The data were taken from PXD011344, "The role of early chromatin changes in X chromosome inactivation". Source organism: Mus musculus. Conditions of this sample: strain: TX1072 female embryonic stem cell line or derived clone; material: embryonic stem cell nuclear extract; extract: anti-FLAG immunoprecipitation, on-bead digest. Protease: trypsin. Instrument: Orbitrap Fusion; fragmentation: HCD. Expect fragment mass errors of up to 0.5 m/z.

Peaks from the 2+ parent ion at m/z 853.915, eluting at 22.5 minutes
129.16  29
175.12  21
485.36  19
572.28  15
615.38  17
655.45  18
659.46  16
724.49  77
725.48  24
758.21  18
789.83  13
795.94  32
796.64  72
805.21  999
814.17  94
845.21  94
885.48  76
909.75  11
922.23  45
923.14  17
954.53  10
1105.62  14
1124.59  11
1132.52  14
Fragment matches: {"175.12": "y1+ +R", "485.36": "y5+", "659.46": "y7+ +SS", "885.48": "y9+ +PE", "655.45": "b6+", "954.53": "y10-H3PO4+", "724.49": "b7-H3PO4+", "1124.59": "b11-H3PO4+", "129.16": "a1+", "805.21": "p-H3PO4++", "845.21": "p-H2O++", "725.48": "b7-H3PO4+ isotope"}
Possible sequences:
- RVTNAIS(+79.97)PESSPGVGR (prob. 85%)
- something else (prob. 15%)
Mods: phosphorylation on S7
Formula: C67H116N23O27P
Bonds covered: 5 of 15
Protein: Pericentriolar material 1 protein (Pcm1, Q9R0L6)
Position in protein: 59-74
Taxon: Mus musculus
Measured neutral mass: 1705.815 Da